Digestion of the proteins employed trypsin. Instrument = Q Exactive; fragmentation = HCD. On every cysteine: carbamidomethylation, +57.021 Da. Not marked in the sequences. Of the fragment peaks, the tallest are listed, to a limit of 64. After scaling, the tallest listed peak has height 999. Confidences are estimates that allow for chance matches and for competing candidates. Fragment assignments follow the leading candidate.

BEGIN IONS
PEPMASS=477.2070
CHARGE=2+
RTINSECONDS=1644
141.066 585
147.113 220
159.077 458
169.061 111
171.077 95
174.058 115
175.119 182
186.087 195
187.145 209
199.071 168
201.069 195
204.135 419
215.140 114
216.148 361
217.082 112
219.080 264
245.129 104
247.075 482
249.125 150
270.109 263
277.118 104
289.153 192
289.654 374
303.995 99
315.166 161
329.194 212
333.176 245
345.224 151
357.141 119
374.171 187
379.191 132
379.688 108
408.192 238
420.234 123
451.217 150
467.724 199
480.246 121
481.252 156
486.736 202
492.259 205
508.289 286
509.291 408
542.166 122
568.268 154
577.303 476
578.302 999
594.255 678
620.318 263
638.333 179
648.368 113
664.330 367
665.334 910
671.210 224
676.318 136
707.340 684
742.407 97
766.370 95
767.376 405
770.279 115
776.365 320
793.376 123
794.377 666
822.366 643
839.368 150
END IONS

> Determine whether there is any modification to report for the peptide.
No.

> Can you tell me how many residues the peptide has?
8 residues.

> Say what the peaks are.
707.340 is y6+, 594.255 is y5+, 822.366 is y7+, 247.075 is b2+, 219.080 is a2+, 408.192 is y3+, 147.113 is y1+

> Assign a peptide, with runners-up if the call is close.
MDLGECTK
P(correct): 99%

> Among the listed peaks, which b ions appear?
b2.